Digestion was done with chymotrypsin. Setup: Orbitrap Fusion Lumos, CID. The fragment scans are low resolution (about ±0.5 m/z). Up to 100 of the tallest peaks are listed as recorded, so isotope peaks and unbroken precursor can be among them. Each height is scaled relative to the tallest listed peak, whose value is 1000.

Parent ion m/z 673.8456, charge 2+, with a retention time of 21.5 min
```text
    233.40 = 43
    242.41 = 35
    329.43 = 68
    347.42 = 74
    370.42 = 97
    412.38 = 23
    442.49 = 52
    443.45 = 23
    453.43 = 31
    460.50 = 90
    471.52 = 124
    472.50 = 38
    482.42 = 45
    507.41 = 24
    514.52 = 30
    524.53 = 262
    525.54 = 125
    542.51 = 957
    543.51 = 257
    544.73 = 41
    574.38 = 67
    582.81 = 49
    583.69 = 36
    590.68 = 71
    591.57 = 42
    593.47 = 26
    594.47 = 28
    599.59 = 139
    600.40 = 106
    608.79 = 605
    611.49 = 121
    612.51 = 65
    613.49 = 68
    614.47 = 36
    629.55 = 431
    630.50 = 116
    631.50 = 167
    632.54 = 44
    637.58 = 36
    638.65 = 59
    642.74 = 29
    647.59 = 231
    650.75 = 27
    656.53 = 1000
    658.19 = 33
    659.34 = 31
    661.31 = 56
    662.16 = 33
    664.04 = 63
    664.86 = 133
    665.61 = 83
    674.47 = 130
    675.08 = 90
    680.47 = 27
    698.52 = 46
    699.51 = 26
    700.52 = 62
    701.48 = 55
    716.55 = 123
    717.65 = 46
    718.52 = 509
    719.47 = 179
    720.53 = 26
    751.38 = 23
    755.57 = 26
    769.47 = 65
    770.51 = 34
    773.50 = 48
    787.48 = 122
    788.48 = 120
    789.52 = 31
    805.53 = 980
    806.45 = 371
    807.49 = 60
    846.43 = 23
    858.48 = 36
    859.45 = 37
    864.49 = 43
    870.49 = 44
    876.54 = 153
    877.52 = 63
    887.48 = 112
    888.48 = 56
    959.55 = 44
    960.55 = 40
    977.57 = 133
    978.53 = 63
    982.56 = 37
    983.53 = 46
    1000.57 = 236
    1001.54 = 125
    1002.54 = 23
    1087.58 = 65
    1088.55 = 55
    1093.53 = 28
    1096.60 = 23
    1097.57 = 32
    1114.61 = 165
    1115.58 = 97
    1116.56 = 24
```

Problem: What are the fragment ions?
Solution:
| m/z | ion |
|---|---|
| 233.40 | y(2) +TL |
| 347.42 | y(3) +N |
| 460.50 | y(4) +L |
| 574.38 | y(5) +N |
| 631.50 | y(6) +G |
| 718.52 | y(7) +S |
| 805.53 | y(8) +S |
| 876.54 | y(9) +A |
| 977.57 | y(10) +T |
| 242.41 | b(2) +LQ |
| 370.42 | b(3) +Q |
| 471.52 | b(4) +T |
| 542.51 | b(5) +A |
| 629.55 | b(6) +S |
| 716.55 | b(7) +S |
| 773.50 | b(8) +G |
| 887.48 | b(9) +N |
| 1000.57 | b(10) +L |
| 1114.61 | b(11) +N |
| 442.49 | y(4)-H2O |
| 613.49 | y(6)-H2O |
| 700.52 | y(7)-H2O |
| 787.48 | y(8)-H2O |
| 858.48 | y(9)-H2O |
| 959.55 | y(10)-H2O |
| 1087.58 | y(11)-H2O |
| 453.43 | b(4)-H2O |
| 524.53 | b(5)-H2O |
| 611.49 | b(6)-H2O |
| 698.52 | b(7)-H2O |
| 755.57 | b(8)-H2O |
| 870.49 | b(9)-NH3 |
| 982.56 | b(10)-H2O |
| 983.53 | b(10)-NH3 |
| 1096.60 | b(11)-H2O |
| 1097.57 | b(11)-NH3 |
| 514.52 | a(5) |
| 664.86 | precursor-H2O^2 |
| 472.50 | b(4) M+1 |
| 543.51 | b(5) M+1 |
| 630.50 | b(6) M+1 |
| 632.54 | y(6) M+1 |
| 717.65 | b(7) M+1 |
| 719.47 | y(7) M+1 |
| 806.45 | y(8) M+1 |
| 877.52 | y(9) M+1 |
| 888.48 | b(9) M+1 |
| 978.53 | y(10) M+1 |
| 1001.54 | b(10) M+1 |
| 1088.55 | y(11)-H2O M+1 |
| 1115.58 | b(11) M+1 |

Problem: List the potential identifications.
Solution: LQQTASSGNLNTL
How sure: firm

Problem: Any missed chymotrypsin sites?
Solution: Number missed: 2, directly after L1 and L10.